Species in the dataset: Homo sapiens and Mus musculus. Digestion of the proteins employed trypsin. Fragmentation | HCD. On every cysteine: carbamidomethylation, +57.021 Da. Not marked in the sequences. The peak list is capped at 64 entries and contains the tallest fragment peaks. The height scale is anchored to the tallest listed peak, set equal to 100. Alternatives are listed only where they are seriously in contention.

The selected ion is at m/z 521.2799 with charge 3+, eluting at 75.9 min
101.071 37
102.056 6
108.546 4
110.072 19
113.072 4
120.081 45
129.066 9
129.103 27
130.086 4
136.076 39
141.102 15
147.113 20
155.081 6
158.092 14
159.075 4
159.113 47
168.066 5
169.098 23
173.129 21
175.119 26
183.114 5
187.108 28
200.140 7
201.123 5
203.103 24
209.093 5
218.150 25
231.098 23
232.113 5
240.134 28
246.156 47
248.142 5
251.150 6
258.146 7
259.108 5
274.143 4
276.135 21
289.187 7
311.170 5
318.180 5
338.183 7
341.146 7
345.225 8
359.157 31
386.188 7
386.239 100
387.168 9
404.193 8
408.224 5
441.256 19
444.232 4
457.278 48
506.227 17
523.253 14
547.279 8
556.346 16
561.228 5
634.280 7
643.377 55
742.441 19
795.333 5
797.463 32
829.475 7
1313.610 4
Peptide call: TEQFQVSVSVAPAAK (prob. 99%)
Modifications: none; Theoretical neutral mass: 1560.8148 Da; Precursor mass error: +2.0 ppm; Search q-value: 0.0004; Source protein: Inter-alpha-trypsin inhibitor heavy chain H4 (ITIH4, Q3T052); Observed mass: 1560.818 Da; Order taken from the database: T1-E2
Annotated peaks: y1 +K at 147.113 | y2 +A at 218.150 | y3 +A at 289.187 | y4 +P at 386.239 | y5 +A at 457.278 | y6 +V at 556.346 | y7 +S at 643.377 | y8 +V at 742.441 | y9 +S at 829.475 | b2 +TE at 231.098 | b3 +Q at 359.157 | b4 +F at 506.227 | b5 +Q at 634.280 | y1-H2O at 129.103 | y1-NH3 at 130.086 | y2-H2O at 200.140 | y2-NH3 at 201.123 | b3-H2O at 341.146 | a2 at 203.103 | int AP-CO at 141.102 | int VS-CO at 159.113 | int AP at 169.098 | int VS at 187.108 | int APA at 240.134 | int QF-CO at 248.142 | int SVA at 258.146 | int QF at 276.135 | int APAA at 311.170 | int QFQ at 404.193 | Q immonium at 101.071 | E immonium at 102.056 | F immonium at 120.081